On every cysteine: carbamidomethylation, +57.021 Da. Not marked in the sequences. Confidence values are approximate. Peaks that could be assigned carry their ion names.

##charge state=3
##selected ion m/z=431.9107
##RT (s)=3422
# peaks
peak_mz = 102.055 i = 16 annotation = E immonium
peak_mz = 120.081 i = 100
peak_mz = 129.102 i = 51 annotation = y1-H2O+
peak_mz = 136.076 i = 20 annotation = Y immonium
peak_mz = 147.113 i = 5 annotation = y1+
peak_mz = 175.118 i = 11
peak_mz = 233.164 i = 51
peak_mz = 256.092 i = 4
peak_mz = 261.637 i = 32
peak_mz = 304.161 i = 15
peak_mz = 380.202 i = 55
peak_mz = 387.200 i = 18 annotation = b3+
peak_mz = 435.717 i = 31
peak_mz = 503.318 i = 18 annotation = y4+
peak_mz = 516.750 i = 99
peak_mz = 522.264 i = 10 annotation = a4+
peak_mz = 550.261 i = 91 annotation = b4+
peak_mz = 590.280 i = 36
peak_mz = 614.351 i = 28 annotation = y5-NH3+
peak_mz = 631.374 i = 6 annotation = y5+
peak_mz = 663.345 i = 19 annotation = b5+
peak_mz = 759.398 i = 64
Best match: TREYLQDKLK
Conf.: very high, 99%
PTMs: none | Molecular formula: C57H96N16O18 | Theoretical neutral mass: 1292.7089 Da | Mass error: +1.1 ppm | Backbone bonds with an ion: 5 of 9 | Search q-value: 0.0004 | Protein: Small ribosomal subunit protein uS3 (rpsC, Q88QM9) | Protein's organism: Pseudomonas putida | Neutral mass: 1292.710 Da

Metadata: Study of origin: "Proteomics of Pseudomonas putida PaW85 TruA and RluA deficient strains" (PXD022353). The sample was taken from Pseudomonas putida KT2440. Conditions of this sample: strain: PaW85 (KT2440 isogenic); material: whole cells; genotype: wild type; medium: M9 glucose + casamino acids; time: mid-log phase. Proteins were subjected to digestion with trypsin. The instrument in this experiment was LTQ Orbitrap XL.